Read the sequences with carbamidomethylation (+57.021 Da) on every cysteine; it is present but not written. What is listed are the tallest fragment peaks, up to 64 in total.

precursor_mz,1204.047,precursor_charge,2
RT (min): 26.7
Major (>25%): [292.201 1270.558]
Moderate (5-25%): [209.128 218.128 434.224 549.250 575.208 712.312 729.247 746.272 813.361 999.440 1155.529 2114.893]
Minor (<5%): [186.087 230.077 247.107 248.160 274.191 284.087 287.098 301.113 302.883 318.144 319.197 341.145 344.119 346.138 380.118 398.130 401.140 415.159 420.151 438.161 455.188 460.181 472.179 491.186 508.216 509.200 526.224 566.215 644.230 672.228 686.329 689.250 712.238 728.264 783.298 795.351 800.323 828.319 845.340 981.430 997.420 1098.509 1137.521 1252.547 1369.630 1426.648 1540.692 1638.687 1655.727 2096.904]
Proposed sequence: FKQYANDNGVDGVWTYDDATK
How sure: 99%
Close rivals: none in contention
Modifications: none | Chemical formula: C107H151N27O37 | Bond coverage: 14 of 20 | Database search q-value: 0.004 | Species: Streptococcus sp. | Measured neutral mass: 2406.079 Da | Termini: one end was not made by the enzyme | Order not fixed by the main ion series: F1-N6, T20-K21
Fragment matches: y2 248.160, DNG internal 287.098, AND internal 301.113, y3 319.197, NDN internal 344.119, NDNG internal 401.140, ANDN internal 415.159, y4 434.224, y5 549.250, y6 712.312, y7-H2O 795.351, y7 813.361, y8 999.440, y9 1098.509, b10 1137.521, y10 1155.529, b11 1252.547, y11 1270.558, y12 1369.630, y13 1426.648, y14 1540.692, y15-NH3 1638.687, y15 1655.727, y19-NH3 2114.893

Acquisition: The sample was obtained from Mus musculus. Conditions of this sample: genotype: wild type; treatment: IgG control pull-down. Proteins were subjected to digestion with trypsin. Run on Q Exactive, fragmented with HCD.